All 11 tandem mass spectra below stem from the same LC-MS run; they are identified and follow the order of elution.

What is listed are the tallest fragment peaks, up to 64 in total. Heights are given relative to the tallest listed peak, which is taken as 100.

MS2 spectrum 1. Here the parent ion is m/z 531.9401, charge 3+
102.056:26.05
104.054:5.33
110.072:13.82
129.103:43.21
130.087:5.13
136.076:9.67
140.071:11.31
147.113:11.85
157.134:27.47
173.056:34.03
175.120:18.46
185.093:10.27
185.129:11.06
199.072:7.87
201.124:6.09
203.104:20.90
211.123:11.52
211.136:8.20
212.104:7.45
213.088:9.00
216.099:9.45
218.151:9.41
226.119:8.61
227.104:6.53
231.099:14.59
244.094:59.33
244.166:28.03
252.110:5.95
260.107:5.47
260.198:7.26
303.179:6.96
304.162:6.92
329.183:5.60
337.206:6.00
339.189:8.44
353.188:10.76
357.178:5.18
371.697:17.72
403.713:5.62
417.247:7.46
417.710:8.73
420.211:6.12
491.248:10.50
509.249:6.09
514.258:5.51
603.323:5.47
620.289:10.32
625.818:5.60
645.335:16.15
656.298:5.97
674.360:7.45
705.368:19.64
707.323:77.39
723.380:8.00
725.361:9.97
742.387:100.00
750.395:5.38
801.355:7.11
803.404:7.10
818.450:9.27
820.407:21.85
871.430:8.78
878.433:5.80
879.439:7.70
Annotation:
y1 +R 175.120
y2 +E 304.162
y3 +L 417.247
y5 +NN 645.335
y6 +P 742.387
y6++ 371.697
y7 +E 871.430
y10++ +KNH 625.818
b2 +ET 231.099
b6 723.380
y4-NH3 514.258
y6-NH3 725.361
b2-H2O 213.088
b6-H2O 705.368
b6-H2O++ 353.188
b7-H2O++ 417.710
a1 102.056
a2 203.104
internal KNHE 509.249
imm(H) 110.072
Leading candidate: ETIKNHEPNNLER (almost certain, 99%)
Likely interfering peptide: DGAISEASDAK/2 at m/z 532.25, with y1 147.113, b2 173.056, y2 218.151, b3 244.094, b4 357.178, y4 420.211, y5 491.248, y6 620.289, y7 707.323, y8 820.407

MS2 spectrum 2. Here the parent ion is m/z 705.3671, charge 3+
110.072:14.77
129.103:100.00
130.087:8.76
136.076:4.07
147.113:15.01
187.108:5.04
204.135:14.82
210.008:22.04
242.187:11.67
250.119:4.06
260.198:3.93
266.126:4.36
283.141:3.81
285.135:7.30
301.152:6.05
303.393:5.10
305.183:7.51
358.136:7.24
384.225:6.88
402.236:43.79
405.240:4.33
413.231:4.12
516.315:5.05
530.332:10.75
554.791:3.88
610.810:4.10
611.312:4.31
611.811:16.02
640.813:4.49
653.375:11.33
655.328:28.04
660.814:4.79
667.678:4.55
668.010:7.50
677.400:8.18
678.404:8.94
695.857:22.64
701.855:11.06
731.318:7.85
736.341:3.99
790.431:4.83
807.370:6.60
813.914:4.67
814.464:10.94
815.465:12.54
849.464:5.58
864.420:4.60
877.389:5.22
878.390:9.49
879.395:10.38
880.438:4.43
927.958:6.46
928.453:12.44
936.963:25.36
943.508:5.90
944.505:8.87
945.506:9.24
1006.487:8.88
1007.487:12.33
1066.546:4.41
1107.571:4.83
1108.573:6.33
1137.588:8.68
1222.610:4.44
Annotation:
y1 +K 147.113
y2 +I 260.198
y4 +QQ 516.315
y5 +H 653.375
y6 +H 790.431
y8 +EF 1066.546
y9 +A 1137.588
y11++ +HQ 701.855
y15++ 936.963
y16+++ +K 667.678
b2 +LK 242.187
b7 849.464
b15++ 927.958
y1-H2O 129.103
y1-NH3 130.087
y13-NH3++ 813.914
y15-NH3++ 928.453
internal NDQ 358.136
imm(H) 110.072
y16+++ isotope 668.010
Leading candidate: LKNDQIHQAEFHHQQIK (highly likely, 90%)

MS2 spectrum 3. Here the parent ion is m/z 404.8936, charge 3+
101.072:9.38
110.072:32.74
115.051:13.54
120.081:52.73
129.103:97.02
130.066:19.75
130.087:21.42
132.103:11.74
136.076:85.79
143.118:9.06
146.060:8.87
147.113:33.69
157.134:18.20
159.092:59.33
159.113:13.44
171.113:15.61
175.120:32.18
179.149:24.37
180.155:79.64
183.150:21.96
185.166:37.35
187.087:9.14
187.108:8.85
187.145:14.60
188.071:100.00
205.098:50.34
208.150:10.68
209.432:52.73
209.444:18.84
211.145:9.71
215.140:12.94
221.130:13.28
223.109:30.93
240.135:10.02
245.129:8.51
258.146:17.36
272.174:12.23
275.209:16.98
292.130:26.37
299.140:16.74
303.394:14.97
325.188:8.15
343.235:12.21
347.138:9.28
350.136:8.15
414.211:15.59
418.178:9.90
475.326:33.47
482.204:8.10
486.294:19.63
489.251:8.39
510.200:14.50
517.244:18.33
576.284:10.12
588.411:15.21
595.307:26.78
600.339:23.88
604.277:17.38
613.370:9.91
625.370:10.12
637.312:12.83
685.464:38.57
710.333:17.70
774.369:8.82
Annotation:
y1 +K 147.113
y2 +K 275.209
y4 +TV 475.326
y5 +I 588.411
y6 +P 685.464
y6++ 343.235
b2 +GG 115.051
y1-H2O 129.103
y1-NH3 130.087
b4-H2O 347.138
b5-H2O 510.200
imm(Y) 136.076
Leading candidate: GGSYYPITVKK (almost certain, 99%)

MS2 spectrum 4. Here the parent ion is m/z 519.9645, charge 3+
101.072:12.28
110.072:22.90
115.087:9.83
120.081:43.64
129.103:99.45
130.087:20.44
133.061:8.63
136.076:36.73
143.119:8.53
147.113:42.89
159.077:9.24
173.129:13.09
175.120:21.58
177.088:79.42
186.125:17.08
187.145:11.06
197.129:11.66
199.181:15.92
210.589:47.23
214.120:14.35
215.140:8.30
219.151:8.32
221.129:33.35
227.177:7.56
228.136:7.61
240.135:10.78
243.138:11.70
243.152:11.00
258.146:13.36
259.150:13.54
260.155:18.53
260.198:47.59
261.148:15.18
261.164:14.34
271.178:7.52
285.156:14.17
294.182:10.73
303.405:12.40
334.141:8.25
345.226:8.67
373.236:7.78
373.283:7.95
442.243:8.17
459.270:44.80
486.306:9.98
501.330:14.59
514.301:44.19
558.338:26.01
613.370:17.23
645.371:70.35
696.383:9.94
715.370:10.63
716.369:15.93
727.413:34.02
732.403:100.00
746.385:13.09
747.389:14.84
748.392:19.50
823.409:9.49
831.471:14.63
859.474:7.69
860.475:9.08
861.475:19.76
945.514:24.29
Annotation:
y1 +R 175.120
y3 +GI 345.226
y4 +N 459.270
y5 +V 558.338
y6 +S 645.371
y7 +S 732.403
y8 +V 831.471
y9 +N 945.514
b5 514.301
b6 +V 613.370
b7 +N 727.413
y2-NH3 271.178
y4-NH3 442.243
y7-NH3 715.370
a5 486.306
internal GNI 285.156
Leading candidate: TKGNIVNVSSVNGIR (almost certain, 99%)

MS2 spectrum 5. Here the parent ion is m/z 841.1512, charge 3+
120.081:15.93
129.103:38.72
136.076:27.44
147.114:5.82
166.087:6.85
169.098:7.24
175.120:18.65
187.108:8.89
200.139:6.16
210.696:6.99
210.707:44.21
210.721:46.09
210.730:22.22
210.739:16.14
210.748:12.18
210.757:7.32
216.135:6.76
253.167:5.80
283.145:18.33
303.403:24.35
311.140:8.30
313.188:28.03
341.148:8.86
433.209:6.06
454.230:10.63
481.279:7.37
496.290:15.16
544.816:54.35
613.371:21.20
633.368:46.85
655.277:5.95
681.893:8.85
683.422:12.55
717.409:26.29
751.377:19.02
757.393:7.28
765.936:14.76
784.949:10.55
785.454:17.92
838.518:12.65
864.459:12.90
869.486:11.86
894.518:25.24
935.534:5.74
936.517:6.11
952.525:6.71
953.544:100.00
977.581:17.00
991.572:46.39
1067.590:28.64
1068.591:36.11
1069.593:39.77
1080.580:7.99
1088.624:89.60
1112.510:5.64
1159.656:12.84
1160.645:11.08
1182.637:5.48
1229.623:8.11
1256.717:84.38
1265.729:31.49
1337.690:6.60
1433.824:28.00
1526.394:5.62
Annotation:
y1 +R 175.120
y6 683.422
y8 +PN 894.518
y9 +P 991.572
y9++ 496.290
y10 +P 1088.624
y10++ 544.816
y11 +A 1159.656
y12 +P 1256.717
y15++ +PSK 784.949
b5 613.371
b7 +PK 838.518
b8 +D 953.544
b11 +PSK 1265.729
b11++ 633.368
b12++ +P 681.893
b13 +A 1433.824
b13++ 717.409
b14++ +P 765.936
b2-NH3 253.167
b8-H2O 935.534
b8-NH3 936.517
internal PA 169.098
internal SK 216.135
internal PSK 313.188
internal PSKPA 481.279
y15++ isotope 785.454
Leading candidate: LRITEPKDPSKPAPPPNPAQVLR (highly likely, 90%)

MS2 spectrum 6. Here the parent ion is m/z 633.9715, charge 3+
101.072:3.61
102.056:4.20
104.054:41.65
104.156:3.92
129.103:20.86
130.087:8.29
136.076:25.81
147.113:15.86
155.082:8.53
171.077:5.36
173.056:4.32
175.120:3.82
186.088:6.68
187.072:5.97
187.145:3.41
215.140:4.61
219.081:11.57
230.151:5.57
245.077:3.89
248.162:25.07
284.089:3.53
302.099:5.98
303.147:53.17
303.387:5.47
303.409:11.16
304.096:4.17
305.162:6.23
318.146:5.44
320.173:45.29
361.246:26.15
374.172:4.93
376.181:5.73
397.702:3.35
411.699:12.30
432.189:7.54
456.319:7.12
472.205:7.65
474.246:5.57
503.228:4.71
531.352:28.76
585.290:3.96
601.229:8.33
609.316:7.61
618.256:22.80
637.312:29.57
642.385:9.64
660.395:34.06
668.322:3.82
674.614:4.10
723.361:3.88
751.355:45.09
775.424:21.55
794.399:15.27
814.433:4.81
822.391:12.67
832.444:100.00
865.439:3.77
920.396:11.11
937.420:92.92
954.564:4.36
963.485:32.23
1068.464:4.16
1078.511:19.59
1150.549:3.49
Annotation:
y1 +K 147.113
y2 +T 248.162
y3 +L 361.246
y5 +GL 531.352
y6 +E 660.395
y7 +D 775.424
y8 +G 832.444
y9 +M 963.485
y10 +D 1078.511
b2 +YR 320.173
b4 +PG 474.246
b5 +Y 637.312
b6 +N 751.355
b6++ 376.181
b7 +A 822.391
b7++ 411.699
b8 +D 937.420
b9 +M 1068.464
y1-H2O 129.103
y1-NH3 130.087
y2-H2O 230.151
y4-H2O 456.319
y6-H2O 642.385
y8-H2O 814.433
b2-NH3 303.147
b8-NH3 920.396
a5 609.316
a6 723.361
a7 794.399
internal PG 155.082
internal GD 173.056
internal NA 186.088
internal AD 187.072
internal LT-CO 187.145
internal LT 215.140
internal DE 245.077
internal GDE-H2O 284.089
internal GDE 302.099
internal DMG 304.096
internal PGY 318.146
internal PGYN 432.189
internal PGYNA 503.228
internal PGYNAD 618.256
imm(E) 102.056
imm(M) 104.054
imm(Y) 136.076
Leading candidate: YRPGYNADMGDEGLLTK (almost certain, 99%)

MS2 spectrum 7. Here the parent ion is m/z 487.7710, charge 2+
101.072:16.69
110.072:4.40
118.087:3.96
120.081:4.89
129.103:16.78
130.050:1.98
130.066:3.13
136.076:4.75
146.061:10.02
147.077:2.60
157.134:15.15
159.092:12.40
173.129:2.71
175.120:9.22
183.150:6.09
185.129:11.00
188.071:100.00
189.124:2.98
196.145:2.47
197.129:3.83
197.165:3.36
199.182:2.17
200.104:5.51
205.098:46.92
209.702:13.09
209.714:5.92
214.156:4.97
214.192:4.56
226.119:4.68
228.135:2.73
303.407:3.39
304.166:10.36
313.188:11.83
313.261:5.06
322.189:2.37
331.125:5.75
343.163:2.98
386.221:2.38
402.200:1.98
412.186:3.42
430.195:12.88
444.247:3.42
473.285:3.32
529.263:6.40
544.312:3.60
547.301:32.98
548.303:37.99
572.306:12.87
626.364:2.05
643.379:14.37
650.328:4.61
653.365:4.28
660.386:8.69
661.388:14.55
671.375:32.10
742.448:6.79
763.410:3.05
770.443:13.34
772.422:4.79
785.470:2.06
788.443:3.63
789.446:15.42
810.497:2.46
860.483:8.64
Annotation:
y1 +W 205.098
y2 +V 304.166
b4 444.247
b6 +GA 572.306
b7 +V 671.375
b8 +V 770.443
b7-H2O 653.365
a2 214.192
a6 544.312
a7 643.379
a8 742.448
internal GAV 228.135
internal SDGA 331.125
internal DGAV 343.163
imm(W) 159.092
Leading candidate: KISDGAVVW (almost certain, 99%)
Likely interfering peptide: LAQLPQFR/2 at m/z 486.79, with y1 175.120, b2 185.129, b3 313.188, y2 322.189, y4 547.301, y5 660.386, y6 788.443

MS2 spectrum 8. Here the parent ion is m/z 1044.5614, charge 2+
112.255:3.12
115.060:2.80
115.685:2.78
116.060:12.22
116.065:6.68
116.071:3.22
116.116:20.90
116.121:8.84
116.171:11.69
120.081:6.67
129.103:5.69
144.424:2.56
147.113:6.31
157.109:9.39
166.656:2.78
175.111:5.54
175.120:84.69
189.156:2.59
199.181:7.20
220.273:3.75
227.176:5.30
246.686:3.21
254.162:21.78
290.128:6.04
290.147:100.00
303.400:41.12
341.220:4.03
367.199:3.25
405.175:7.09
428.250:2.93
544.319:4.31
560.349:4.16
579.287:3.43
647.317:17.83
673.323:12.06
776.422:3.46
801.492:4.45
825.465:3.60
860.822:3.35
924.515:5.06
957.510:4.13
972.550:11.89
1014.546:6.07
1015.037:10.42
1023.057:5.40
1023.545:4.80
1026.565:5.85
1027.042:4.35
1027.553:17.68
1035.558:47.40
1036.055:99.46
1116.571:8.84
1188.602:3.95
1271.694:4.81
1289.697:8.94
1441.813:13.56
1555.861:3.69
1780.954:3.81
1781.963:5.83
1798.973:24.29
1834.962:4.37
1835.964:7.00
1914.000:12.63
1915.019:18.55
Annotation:
y1 +R 175.120
y2 +D 290.147
y3 +D 405.175
y9 972.550
y12 +GLE 1271.694
y14 +GL 1441.813
y17 +YTE 1834.962
b2 +RP 254.162
b5 +YTE 647.317
b10 1116.571
b15 1555.861
b17 +KD 1798.973
b18 +D 1914.000
b18++ 957.510
y1-H2O 157.109
b17-H2O 1780.954
b17-NH3 1781.963
p-H2O++ 1035.558
p-NH3++ 1036.055
internal GLGL 341.220
y17 isotope 1835.964
b18 isotope 1915.019
Leading candidate: RPYTEGLGLEAVGIVKDDR (highly likely, 90%)

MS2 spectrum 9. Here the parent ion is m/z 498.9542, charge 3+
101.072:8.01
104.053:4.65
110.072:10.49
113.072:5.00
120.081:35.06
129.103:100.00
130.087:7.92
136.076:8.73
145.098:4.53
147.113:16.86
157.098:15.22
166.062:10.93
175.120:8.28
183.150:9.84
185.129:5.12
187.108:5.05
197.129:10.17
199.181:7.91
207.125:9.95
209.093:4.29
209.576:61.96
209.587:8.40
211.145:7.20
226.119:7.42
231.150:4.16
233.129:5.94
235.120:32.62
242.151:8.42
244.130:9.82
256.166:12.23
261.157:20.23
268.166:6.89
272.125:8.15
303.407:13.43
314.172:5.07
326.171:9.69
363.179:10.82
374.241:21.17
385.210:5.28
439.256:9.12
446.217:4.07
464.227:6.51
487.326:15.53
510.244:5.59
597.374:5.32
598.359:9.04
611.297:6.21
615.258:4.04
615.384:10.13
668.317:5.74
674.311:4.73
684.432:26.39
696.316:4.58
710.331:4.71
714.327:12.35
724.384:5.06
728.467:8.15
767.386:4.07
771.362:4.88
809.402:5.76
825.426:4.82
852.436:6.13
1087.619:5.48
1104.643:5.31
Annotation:
y1 +K 147.113
y2 +N 261.157
y3 +L 374.241
y4 +I 487.326
y5 +Q 615.384
y6 +L 728.467
y9 +QTF 1104.643
b2 +GV 157.098
b7 767.386
y1-NH3 130.087
y2-NH3 244.130
y5-NH3 598.359
y9-NH3 1087.619
a2 129.103
internal VP 197.129
internal PH-CO 207.125
internal PH 235.120
internal LQ 242.151
internal PHQ 363.179
internal PHQT 464.227
internal PHQTF 611.297
internal PHQTFL 724.384
imm(Q) 101.072
imm(H) 110.072
imm(F) 120.081
Leading candidate: GVPHQTFLQILNK (almost certain, 99%)

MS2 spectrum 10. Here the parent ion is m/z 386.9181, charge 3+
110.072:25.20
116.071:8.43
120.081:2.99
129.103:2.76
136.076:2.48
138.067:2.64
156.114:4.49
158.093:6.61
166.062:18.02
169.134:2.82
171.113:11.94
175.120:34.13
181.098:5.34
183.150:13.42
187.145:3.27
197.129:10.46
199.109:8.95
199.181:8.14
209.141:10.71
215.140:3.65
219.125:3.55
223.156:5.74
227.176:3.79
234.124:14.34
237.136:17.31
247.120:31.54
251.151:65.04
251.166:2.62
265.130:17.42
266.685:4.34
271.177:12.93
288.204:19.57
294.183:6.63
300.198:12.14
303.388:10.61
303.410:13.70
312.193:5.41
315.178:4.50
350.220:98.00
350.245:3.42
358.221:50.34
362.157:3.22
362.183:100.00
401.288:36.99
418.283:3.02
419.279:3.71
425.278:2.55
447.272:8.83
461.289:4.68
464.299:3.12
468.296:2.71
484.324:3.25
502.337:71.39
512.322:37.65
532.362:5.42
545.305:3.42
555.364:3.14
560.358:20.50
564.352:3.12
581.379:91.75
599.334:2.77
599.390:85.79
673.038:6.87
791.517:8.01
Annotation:
y1 +R 175.120
y2 +L 288.204
y3 +I 401.288
y4 +T 502.337
y5 +P 599.390
y5++ 300.198
b2 +IH 251.151
b3 +V 350.220
b4 +P 447.272
b5 +I 560.358
y1-NH3 158.093
y2-NH3 271.177
y4-H2O 484.324
y5-H2O 581.379
y7-H2O 791.517
a2 223.156
a4 419.279
a5 532.362
internal VP-CO 169.134
internal PT-CO 171.113
internal PT-H2O 181.098
internal TI-CO 187.145
internal VP 197.129
internal PT 199.109
internal IL-CO 199.181
internal HV-CO 209.141
internal TI 215.140
internal IL 227.176
internal HV 237.136
internal IPT-H2O 294.183
internal IPT 312.193
internal IPTI 425.278
imm(H) 110.072
Leading candidate: IHVPIPTILR (almost certain, 99%)

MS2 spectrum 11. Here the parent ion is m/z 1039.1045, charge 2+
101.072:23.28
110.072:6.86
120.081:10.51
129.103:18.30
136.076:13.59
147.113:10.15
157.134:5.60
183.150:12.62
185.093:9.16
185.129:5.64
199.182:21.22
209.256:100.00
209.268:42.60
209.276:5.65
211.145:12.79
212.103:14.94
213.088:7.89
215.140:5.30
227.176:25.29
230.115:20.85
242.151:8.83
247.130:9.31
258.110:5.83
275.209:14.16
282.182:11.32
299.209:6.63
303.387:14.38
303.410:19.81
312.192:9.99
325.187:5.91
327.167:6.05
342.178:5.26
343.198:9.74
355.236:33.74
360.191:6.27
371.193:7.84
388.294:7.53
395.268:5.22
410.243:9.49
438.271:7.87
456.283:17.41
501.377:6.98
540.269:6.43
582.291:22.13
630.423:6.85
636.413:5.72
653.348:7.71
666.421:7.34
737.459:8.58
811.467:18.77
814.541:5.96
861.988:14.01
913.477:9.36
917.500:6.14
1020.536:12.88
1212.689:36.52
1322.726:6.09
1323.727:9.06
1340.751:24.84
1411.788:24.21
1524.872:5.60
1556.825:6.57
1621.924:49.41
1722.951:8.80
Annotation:
y1 +K 147.113
y2 +K 275.209
y3 +I 388.294
y4 +L 501.377
y5 +E 630.423
y7 +LA 814.541
y11 1212.689
y12 +Q 1340.751
y13 +A 1411.788
y14 +L 1524.872
y15 +P 1621.924
y15++ 811.467
y16++ +T 861.988
b2 +LL 227.176
b3 +Q 355.236
b4 +T 456.283
b6 +PL 666.421
b7 +A 737.459
y1-H2O 129.103
y12-H2O 1322.726
y12-NH3 1323.727
y17-NH3++ 917.500
b4-H2O 438.271
b10-NH3 1020.536
a2 199.182
internal LA-CO 157.134
internal PL-CO 183.150
internal DP-CO 185.093
internal LA 185.129
internal PL 211.145
internal QT-H2O 212.103
internal DP 213.088
internal QT 230.115
internal LQ 242.151
internal PLA 282.182
internal TPL 312.192
internal LQT-H2O 325.187
internal QTP 327.167
internal LQT 343.198
internal PLAQ 410.243
internal PELAE 540.269
internal PLAQGD 582.291
imm(Q) 101.072
Leading candidate: LLQTPLAQGDPELAELIKK (almost certain, 99%)

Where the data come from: The biological material was derived from Drosophila melanogaster. The proteins underwent trypsin digestion. Method used for fragmentation: HCD.